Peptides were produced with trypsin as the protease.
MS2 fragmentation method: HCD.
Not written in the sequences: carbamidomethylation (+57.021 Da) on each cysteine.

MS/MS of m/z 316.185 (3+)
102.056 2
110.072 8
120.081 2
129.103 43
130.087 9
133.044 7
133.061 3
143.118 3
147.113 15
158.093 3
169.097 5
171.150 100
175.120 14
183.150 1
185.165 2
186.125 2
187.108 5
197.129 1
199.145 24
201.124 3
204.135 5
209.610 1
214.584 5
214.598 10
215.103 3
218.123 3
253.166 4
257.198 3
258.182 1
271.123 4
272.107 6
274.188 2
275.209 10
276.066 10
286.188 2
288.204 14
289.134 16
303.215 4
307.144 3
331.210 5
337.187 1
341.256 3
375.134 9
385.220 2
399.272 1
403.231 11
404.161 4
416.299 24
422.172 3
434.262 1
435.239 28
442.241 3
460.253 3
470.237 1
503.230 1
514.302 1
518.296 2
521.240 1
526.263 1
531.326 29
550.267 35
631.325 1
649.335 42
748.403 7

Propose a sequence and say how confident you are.
VVVVDCKK 99%

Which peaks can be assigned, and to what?
147.113 = y1 | 275.209 = y2 | 435.239 = y3 | 218.123 = y3++ | 550.267 = y4 | 649.335 = y5 | 748.403 = y6 | 199.145 = b2 | 129.103 = y1-H2O | 130.087 = y1-NH3 | 257.198 = y2-H2O | 258.182 = y2-NH3 | 209.610 = y3-NH3++ | 631.325 = y5-H2O | 171.150 = a2 | 187.108 = int VD-CO | 215.103 = int VD | 276.066 = int DC | 289.134 = int CK | 375.134 = int VDC | 404.161 = int DCK | 503.230 = int VDCK | 133.044 = immonium C(cam)

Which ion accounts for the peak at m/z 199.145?
At m/z 199.145: b2, corresponding to the first 2 residues (VV), charge 1+.